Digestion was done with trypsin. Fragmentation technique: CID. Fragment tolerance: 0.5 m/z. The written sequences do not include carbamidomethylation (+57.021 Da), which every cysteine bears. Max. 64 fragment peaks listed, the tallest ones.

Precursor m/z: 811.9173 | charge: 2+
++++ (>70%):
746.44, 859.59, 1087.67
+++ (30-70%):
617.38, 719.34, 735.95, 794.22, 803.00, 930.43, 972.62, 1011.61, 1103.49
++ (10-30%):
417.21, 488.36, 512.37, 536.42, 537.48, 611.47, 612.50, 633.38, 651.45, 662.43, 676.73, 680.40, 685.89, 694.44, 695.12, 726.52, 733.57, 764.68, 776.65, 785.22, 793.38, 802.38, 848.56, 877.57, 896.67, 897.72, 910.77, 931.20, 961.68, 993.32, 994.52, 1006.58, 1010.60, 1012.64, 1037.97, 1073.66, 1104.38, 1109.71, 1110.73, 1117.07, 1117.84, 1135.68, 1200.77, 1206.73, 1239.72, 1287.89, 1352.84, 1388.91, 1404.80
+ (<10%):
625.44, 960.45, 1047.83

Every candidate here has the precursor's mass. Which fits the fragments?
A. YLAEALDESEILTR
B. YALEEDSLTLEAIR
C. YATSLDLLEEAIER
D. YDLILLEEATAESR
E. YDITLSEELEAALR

YATSLDLLEEAIER, option C. Number of matched b and y ions: 1 for A, 4 for B, 18 for C, 0 for D and 1 for E.

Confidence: secure
Peak annotations: 417.21 y(3); 488.36 y(4); 536.42 b(5); 617.38 y(5); 633.38 b(6)-18; 651.45 b(6); 695.12 y(12)^2; 746.44 y(6); 803.00 parent-18^2; 859.59 y(7); 877.57 b(8); 972.62 y(8); 1006.58 b(9); 1087.67 y(9); 1135.68 b(10); 1200.77 y(10); 1206.73 b(11); 1287.89 y(11); 1388.91 y(12)